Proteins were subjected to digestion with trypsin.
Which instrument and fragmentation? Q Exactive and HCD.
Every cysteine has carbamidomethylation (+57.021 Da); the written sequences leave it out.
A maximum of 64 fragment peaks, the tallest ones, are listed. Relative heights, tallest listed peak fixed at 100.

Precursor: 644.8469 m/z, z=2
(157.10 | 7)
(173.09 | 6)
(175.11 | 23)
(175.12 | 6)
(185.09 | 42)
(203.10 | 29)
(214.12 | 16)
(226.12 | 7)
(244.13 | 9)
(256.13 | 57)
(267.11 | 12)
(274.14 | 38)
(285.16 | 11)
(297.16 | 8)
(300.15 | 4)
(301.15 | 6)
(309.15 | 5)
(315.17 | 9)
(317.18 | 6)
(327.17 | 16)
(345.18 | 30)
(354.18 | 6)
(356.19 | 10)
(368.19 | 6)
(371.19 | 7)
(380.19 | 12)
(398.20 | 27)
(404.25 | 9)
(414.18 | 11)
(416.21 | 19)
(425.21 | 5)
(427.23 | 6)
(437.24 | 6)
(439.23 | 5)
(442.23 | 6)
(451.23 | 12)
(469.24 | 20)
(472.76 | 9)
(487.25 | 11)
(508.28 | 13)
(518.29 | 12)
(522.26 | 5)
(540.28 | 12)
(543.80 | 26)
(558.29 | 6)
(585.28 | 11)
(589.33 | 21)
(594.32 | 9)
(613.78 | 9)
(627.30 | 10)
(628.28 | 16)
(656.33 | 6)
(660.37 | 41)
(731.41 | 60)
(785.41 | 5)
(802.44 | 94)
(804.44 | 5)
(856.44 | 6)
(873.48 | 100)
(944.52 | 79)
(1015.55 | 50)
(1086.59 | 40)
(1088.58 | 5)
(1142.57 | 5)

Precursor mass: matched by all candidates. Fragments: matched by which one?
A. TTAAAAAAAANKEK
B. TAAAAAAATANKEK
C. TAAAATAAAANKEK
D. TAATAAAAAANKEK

Selected: A, TTAAAAAAAANKEK.

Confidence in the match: 0.99
Interpreted peaks: 173.09 internal TA; 175.11 a2; 185.09 b2-H2O; 203.10 b2; 214.12 internal AAA; 226.12 internal TAA-H2O; 244.13 internal TAA; 256.13 b3-H2O; 274.14 b3; 285.16 internal AAAA; 315.17 internal TAAA; 317.18 a4; 327.17 b4-H2O; 345.18 b4; 398.20 b5-H2O; 404.25 y3; 416.21 b5; 437.24 y9++; 469.24 b6-H2O; 472.76 y10++; 487.25 b6; 508.28 y11++; 518.29 y4; 540.28 b7-H2O; 543.80 y12++; 558.29 b7; 589.33 y5; 594.32 y13++; 660.37 y6; 731.41 y7; 785.41 y8-NH3; 802.44 y8; 873.48 y9; 944.52 y10; 1015.55 y11; 1086.59 y12